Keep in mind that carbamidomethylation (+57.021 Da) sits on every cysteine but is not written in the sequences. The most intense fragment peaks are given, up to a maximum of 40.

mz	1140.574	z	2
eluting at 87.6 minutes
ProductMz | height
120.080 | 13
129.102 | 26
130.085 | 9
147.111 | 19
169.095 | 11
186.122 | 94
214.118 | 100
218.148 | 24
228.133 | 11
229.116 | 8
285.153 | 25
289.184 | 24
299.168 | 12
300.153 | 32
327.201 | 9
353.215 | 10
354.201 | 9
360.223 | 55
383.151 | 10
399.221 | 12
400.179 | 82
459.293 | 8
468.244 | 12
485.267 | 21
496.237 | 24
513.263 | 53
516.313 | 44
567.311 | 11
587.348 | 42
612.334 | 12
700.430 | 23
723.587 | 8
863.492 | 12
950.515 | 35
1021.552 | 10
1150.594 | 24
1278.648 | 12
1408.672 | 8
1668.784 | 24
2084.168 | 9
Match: NVADLVFNEQEASYLAGVAAAK, 0.99
Mods: none
Molecular formula: C101H158N26O34
Intensity explained: 91%
Bonds covered: 18 of 21
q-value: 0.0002
Protein: Lipoprotein (SCO4885, Q9AK41)
Position in protein: 138-159
Neutral mass: 2279.133 Da
Fragment annotation: [(147.11, "y1"), (218.15, "y2"), (289.18, "y3"), (360.22, "y4"), (459.29, "y5"), (516.31, "y6"), (587.35, "y7"), (700.43, "y8"), (863.49, "y9"), (950.52, "y10"), (1021.55, "y11"), (1150.59, "y12"), (1278.65, "y13"), (1668.78, "y16"), (214.12, "b2"), (285.15, "b3"), (400.18, "b4"), (513.26, "b5"), (612.33, "b6"), (129.10, "y1-H2O"), (130.09, "y1-NH3"), (383.15, "b4-NH3"), (496.24, "b5-NH3"), (186.12, "a2"), (485.27, "a5"), (228.13, "internal AGV"), (229.12, "internal DL"), (299.17, "internal AGVA"), (300.15, "internal ADL"), (399.22, "internal VADL"), (120.08, "imm(F)")]

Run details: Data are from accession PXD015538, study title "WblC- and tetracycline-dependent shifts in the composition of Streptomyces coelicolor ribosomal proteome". In terms of species, the sample is from Streptomyces coelicolor A3(2). The study tests whether the antibiotic-responsive transcription factor WblC (WhiB7) changes the protein composition of ribosomes during tetracycline stress in Streptomyces coelicolor. 70S ribosome fractions from untreated wild type, tetracycline-treated wild type and tetracycline-treated ΔwblC cells were compared by label-free quantitative proteomics. Experimental condition: strain: A3(2); material: 70S ribosome fraction; genotype: wild type; treatment: untreated. The proteins were cleaved with trypsin. Which instrument and fragmentation? Q Exactive and HCD.